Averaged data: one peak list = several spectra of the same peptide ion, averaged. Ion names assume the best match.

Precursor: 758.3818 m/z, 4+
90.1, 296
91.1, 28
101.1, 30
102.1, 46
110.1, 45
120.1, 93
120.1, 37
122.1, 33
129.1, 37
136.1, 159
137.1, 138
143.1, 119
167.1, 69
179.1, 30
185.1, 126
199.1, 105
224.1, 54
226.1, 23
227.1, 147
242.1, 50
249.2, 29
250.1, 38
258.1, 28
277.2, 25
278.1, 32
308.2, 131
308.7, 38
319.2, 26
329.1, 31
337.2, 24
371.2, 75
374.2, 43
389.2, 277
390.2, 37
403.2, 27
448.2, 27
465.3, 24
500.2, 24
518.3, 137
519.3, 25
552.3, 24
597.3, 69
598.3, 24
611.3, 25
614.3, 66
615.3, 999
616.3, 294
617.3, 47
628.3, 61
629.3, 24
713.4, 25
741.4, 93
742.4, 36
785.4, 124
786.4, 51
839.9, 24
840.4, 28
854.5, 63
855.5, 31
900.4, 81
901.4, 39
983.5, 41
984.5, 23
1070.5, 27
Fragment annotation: no assignments
Call: no confident match

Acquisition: Material from Escherichia coli was analysed. Ion dissociation was performed by HCD. Fragment m/z values are accurate only to about 0.5.